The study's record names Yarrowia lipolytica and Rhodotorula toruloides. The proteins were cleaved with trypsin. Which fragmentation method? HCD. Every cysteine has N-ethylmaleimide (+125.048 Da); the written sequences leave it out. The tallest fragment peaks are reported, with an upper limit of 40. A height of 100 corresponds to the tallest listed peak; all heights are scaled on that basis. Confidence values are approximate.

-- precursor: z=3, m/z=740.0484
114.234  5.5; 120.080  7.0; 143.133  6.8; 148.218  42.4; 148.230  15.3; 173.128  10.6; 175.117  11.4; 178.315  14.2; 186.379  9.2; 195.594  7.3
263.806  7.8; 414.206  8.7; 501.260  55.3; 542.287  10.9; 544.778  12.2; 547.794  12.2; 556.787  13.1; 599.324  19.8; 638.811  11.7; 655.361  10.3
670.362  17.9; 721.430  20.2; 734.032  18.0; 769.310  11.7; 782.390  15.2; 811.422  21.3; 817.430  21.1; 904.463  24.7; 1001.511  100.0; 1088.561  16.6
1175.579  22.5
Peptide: TPTELLSSLTSSPSFASTVHR
Match probability: 99%
Modifications: none | Elemental formula: C96H156N26O34 | Calculated mass: 2217.1277 Da | Precursor mass error: -2.0 ppm | Explained intensity: 65% | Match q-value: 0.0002 | Order taken from the database: T1-L5, S7-L9, S17-H20
Peaks accounted for: 1001.511 (y9+), 501.260 (y9++), 904.463 (y8+), 1175.579 (y11+), 811.422 (b8-H2O+), 817.430 (y7+), 599.324 (y5+), 670.362 (y6+), 1088.561 (y10+), 782.390 (y15++), 544.778 (y10++), 638.811 (y12++), 175.117 (y1+), 542.287 (b5+), 655.361 (b6+), 120.080 (F immonium)